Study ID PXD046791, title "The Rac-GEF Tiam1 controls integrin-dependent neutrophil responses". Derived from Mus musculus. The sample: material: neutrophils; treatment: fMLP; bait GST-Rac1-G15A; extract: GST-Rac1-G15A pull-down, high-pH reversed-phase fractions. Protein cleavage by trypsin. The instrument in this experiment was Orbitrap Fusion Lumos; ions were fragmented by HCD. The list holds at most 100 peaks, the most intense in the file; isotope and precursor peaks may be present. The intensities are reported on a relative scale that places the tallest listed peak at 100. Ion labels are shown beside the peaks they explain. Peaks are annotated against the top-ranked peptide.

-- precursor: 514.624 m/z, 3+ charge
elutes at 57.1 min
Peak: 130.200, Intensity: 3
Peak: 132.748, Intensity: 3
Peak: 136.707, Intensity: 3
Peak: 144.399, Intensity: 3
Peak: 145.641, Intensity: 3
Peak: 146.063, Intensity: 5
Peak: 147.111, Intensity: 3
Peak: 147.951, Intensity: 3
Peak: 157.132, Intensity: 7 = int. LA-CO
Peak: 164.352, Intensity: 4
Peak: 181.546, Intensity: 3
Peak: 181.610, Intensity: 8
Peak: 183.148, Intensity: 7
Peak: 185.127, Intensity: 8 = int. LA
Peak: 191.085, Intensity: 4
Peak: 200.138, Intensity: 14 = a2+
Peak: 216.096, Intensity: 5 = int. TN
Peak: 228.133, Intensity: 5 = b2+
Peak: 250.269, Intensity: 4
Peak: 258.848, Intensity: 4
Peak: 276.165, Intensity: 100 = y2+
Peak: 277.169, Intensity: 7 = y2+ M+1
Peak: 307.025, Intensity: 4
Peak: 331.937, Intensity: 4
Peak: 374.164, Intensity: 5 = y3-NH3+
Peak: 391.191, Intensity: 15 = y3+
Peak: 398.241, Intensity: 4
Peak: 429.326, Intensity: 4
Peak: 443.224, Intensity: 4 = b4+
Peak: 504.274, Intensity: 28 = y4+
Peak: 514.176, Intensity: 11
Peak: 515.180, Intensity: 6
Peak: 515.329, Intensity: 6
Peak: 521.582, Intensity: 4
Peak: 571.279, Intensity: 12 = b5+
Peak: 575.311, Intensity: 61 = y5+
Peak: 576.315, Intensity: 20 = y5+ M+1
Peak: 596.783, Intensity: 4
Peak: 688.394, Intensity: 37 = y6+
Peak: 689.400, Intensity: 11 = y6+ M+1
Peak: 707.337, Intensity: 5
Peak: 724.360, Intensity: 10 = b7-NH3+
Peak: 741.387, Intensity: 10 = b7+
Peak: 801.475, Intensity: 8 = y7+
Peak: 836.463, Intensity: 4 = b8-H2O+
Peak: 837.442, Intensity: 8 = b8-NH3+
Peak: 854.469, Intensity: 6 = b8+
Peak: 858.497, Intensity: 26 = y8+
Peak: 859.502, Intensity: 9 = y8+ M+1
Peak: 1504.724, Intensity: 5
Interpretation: NLTNQLGLLAIN[+0.9840]TR, 0.99
Mods: deamidation on N12 | Elemental formula: C66H116N20O22 | Explained intensity: 78% | Bond coverage: 10 of 13 | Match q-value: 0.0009 | Source protein: Myeloperoxidase (Mpo, P11247) | Position in protein: 329-342 | Precursor neutral mass: 1540.850 Da | Stretches of unproven order: N1-L2, T3-N4, T13-R14